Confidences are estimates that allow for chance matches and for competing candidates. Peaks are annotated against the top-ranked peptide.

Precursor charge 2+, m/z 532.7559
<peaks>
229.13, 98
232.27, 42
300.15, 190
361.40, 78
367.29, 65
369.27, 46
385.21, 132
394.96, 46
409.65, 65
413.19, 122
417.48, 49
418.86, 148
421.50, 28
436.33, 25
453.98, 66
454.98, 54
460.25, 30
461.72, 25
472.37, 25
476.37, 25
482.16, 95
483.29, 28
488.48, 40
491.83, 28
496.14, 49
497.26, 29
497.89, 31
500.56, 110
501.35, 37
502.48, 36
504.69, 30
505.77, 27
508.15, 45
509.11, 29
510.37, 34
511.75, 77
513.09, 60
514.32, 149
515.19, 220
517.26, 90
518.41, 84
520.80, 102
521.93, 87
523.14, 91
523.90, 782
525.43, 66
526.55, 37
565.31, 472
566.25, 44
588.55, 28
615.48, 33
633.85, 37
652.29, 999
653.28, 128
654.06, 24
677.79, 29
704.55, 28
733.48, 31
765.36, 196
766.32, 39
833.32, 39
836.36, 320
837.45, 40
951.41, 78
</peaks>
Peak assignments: y2 at 232.27; y4 at 508.15; y5 at 565.31; y6 at 652.29; y7 at 765.36; y8 at 836.36; y8++ at 418.86; y9 at 951.41; b2 at 229.13; b3 at 300.15; b4 at 413.19; b8 at 833.32; a4 at 385.21; precursor-H2O++ at 523.90; y5 13C at 566.25; y6 13C at 653.28; y7 13C at 766.32; y8 13C at 837.45
What it could be:
  IDALSGM(ox)EGR - secure, 99%
Mods: oxidation on M7
Elemental formula: C42H73N13O17S
Calculated monoisotopic mass: 1063.4968 Da
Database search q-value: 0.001
Organism: Mus musculus
Measured neutral mass: 1063.497 Da
Peptide ends: one end was not made by the enzyme
Residues whose order the peaks leave open: M7-E8, G9-R10

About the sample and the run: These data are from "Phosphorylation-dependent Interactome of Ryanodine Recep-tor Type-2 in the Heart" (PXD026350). The sample analysed here came from Mus musculus. The sample: material: heart ventricle lysate; treatment: IgG isotype control antibody. Protein digestion was performed with trypsin. Instrument and fragmentation method: LTQ Orbitrap Discovery, CID. Fragment tolerance: 0.5 m/z.